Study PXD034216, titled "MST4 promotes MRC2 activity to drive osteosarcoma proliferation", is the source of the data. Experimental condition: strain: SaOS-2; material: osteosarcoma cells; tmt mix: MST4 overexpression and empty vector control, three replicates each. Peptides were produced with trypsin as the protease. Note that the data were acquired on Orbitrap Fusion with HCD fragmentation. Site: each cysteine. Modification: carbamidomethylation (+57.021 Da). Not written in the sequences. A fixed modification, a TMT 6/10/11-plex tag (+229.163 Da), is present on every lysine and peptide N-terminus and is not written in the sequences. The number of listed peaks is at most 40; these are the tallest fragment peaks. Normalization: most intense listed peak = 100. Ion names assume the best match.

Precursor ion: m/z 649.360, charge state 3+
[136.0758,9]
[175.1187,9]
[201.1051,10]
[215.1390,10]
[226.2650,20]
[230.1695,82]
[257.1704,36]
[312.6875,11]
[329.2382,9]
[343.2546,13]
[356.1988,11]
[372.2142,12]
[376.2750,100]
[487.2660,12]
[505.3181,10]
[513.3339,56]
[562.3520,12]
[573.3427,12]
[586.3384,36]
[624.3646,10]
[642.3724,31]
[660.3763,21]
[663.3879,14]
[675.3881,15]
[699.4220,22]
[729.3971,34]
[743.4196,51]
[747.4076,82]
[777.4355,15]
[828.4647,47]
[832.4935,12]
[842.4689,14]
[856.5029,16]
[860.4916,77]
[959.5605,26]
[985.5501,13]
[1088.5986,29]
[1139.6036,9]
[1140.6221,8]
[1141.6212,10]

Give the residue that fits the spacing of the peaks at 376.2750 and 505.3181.
The gap equals 129.0431 and corresponds to glutamate (E), which has a residue mass of 129.0426.

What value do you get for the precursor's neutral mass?
The calculation (m/z − 1.00728) × 3 returns 1945.058 Da.

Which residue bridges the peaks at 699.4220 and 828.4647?
The difference is 129.0427, which corresponds to glutamate (E), residue mass 129.0426.

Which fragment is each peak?
y1 +K at 376.2750, y2 +E at 505.3181, y4 +GT at 663.3879, y5 +N at 777.4355, b2 +EQ at 487.2660, b3 +V at 586.3384, b4 +L at 699.4220, b5 +E at 828.4647, intact tag at 230.1695

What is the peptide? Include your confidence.
* EQVLEPMLNGTEK (confidence 99%)